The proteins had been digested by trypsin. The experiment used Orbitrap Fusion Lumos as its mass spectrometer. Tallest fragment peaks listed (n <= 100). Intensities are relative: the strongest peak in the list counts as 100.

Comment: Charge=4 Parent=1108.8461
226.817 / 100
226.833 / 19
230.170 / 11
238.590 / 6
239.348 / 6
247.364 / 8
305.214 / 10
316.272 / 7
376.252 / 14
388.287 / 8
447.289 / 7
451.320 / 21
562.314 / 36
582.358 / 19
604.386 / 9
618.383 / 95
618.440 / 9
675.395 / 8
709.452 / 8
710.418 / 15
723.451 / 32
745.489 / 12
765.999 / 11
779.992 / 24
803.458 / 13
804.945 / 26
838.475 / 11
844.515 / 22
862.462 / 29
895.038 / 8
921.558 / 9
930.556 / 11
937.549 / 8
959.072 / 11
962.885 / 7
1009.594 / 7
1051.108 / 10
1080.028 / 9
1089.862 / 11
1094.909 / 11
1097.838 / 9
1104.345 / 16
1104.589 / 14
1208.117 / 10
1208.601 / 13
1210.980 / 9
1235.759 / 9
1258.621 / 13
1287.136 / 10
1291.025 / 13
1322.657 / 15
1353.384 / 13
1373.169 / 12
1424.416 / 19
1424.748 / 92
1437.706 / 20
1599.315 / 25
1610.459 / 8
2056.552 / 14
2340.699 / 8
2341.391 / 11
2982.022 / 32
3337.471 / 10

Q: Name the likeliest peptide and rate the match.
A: [TMTpro]-AADIQK[TMTpro]PLIETAGTTVGSMTDDRWDTLVQQMK[TMTpro]
ID confidence: very strong

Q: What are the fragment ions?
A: y1 451.320, y2 582.358, y3 710.418, y4 838.475, y5 937.549, y10(2+) 804.945, y11(2+) 862.462, y19(2+) 1258.621, y20(2+) 1287.136, y21(2+) 1322.657, y22(2+) 1373.169, y23(2+) 1437.706, y26(2+) 1599.315, y29(3+) 1291.025, b1 376.252, b2 447.289, b3 562.314, b4 675.395, b5 803.458, b6 1235.759, b6(2+) 618.383, b8(2+) 723.451, b9(2+) 779.992, b10(2+) 844.515, b11(2+) 895.038, b12(2+) 930.556, b13(2+) 959.072, b14(2+) 1009.594, b12-H2O(2+) 921.558, b15-H2O(2+) 1051.108, precursor-H2O(4+) 1104.345, precursor-NH3(4+) 1104.589, whole tag 305.214

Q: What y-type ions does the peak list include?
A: y1, y2, y3, y4, y5, y10, y11, y19, y20, y21, y22, y23, y26 and y29.

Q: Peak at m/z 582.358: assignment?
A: The signal at m/z 582.358 is annotated y2: the last 2 residues (MK), charge 1+.

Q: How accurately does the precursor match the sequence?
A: The deviation from the calculated m/z of 1108.8473 is -1.1 ppm.